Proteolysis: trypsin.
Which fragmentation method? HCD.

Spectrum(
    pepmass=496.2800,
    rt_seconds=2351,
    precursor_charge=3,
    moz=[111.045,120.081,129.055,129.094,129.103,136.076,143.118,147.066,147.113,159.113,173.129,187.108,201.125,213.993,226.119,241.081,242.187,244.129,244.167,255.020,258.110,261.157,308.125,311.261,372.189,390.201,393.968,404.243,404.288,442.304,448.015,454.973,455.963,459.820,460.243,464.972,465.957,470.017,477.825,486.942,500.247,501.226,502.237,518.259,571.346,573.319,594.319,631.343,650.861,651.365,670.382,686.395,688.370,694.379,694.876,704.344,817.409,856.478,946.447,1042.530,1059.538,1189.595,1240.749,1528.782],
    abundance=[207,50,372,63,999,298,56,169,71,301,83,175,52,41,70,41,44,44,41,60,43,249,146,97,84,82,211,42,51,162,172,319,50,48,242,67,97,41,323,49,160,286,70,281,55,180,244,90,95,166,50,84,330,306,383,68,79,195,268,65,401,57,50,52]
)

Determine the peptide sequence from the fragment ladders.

The precursor's neutral mass is 1485.818 Da, given m/z 496.2800 and charge 3+.

y series, C-terminal end first, starting from the mass of water plus a proton (19.018):
y1 147.113: +128.095 = K
y2 261.157: +114.044 = N
y3 390.201: +129.044 = E
y4 518.259: +128.058 = Q
y5 631.343: +113.084 = L/I
y6 688.370: +57.027 = G
y7 817.409: +129.039 = E
y8 946.447: +129.038 = E
y9 1059.538: +113.091 = L/I
Gap from the last y ion to MH+: 427.29 = an unresolved gap

With a proton (1.007) as the starting point, the b ladder from the N-terminus reads:
b2 187.108: +186.101 = a gap that may be S + V (this step gives no order)
b? 856.478: +669.370 = an unresolved gap

Across the two ladders, b 187.108 to the complement of y 1059.538: 241.19 = a gap that may be K + L/I (this step gives no order)

Result: [186.101 Da][241.19 Da]LEEGLQENK, incomplete where a mass is shown. Read L as L or I.

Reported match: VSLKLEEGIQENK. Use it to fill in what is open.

186.101 = VS (calculated 186.100)
241.19 = LK (calculated 241.179)
The peptide's calculated mass is 1485.804 Da.

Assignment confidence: 90%
Identified fragments: 147.113 -> y1, 261.157 -> y2, 390.201 -> y3, 518.259 -> y4, 631.343 -> y5, 688.370 -> y6, 817.409 -> y7, 946.447 -> y8, 1059.538 -> y9, 594.319 -> y10(2+), 650.861 -> y11(2+), 694.379 -> y12(2+), 187.108 -> b2, 856.478 -> b8, 129.103 -> y1-H2O, 244.129 -> y2-NH3, 372.189 -> y3-H2O, 500.247 -> y4-H2O, 159.113 -> a2, 442.304 -> int SLKL, 694.876 -> y12(2+) isotope